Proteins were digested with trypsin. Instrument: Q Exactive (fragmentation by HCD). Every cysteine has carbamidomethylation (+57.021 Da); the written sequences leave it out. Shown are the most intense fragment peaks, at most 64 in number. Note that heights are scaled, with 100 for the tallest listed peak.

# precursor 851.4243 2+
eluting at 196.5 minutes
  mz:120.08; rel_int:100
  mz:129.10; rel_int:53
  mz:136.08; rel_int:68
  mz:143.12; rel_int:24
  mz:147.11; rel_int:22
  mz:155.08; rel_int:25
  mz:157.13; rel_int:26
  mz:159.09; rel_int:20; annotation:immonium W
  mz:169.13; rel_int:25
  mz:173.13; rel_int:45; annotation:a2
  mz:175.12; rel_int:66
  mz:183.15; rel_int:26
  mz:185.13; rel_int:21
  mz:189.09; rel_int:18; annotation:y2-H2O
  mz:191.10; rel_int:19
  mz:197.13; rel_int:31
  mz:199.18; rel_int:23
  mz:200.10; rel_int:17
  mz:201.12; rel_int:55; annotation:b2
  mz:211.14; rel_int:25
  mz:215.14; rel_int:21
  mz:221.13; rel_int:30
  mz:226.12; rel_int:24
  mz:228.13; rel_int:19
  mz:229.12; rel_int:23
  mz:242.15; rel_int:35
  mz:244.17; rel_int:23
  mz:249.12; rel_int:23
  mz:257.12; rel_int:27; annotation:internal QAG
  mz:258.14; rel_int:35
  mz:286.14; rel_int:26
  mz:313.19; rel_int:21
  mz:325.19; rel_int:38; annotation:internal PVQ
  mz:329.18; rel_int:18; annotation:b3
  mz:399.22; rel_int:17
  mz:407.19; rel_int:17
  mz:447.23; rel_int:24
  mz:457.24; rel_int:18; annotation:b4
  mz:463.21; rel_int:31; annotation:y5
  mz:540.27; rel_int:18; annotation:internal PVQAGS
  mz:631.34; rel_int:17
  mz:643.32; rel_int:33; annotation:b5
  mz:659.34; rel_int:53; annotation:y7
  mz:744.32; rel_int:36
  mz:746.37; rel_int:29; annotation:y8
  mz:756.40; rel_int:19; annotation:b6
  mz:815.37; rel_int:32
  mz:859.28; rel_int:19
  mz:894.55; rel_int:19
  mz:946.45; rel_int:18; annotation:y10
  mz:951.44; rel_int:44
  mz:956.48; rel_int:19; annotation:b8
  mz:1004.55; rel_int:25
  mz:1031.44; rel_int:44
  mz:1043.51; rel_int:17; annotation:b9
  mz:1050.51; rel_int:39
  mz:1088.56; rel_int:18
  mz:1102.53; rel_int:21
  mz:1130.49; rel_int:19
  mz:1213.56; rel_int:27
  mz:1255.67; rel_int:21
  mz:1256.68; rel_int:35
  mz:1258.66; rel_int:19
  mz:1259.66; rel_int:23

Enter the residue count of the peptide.
It contains 16 residues.

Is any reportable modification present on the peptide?
The answer is no.

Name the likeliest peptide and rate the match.
SLQQWLEASPVQAGST 99%

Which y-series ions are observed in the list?
y5, y7, y8 and y10.

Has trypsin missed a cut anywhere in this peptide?
The peptide contains none.